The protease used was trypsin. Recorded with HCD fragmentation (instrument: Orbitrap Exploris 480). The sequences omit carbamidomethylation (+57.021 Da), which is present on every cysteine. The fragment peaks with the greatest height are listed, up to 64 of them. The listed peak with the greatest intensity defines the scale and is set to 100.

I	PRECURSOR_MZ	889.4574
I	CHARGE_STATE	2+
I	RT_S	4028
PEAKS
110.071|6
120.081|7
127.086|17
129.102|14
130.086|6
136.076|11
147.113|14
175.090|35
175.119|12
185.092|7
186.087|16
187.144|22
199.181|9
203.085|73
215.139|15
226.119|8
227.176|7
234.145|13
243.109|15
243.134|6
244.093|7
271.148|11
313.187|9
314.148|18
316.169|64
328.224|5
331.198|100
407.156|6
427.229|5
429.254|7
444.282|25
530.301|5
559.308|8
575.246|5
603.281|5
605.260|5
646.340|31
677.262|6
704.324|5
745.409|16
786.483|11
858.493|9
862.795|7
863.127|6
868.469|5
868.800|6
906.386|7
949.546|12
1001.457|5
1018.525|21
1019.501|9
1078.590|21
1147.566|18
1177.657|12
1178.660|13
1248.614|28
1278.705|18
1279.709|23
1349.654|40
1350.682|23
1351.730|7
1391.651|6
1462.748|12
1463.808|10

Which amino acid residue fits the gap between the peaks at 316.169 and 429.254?
For a gap of 113.085, the match is leucine or isoleucine (L/I), with residue mass 113.084.

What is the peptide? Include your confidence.
AMLLTTECLVSDIPSK (prob. 0.99)

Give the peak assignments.
y(1) at 147.113, y(2) at 234.145, y(3) at 331.198, y(4) at 444.282, y(5) at 559.308, y(6) at 646.340, y(7) at 745.409, y(8) at 858.493, y(9) at 1018.525, y(10) at 1147.566, y(11) at 1248.614, y(12) at 1349.654, y(13) at 1462.748, b(2) at 203.085, b(3) at 316.169, b(4) at 429.254, b(5) at 530.301, y(1)-H2O at 129.102, y(1)-NH3 at 130.086, y(3)-H2O at 313.187, a(2) at 175.090, int. PS at 185.092, int. LT-CO at 187.144, int. LL-CO at 199.181, int. LT at 215.139, int. LL at 227.176, int. LLT at 328.224

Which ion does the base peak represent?
m/z: 331.198 | Ion: y(3) | Description: the last 3 residues (PSK), charge 1+

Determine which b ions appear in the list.
b2, b3, b4 and b5.

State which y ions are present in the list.
y1, y2, y3, y4, y5, y6, y7, y8, y9, y10, y11, y12 and y13.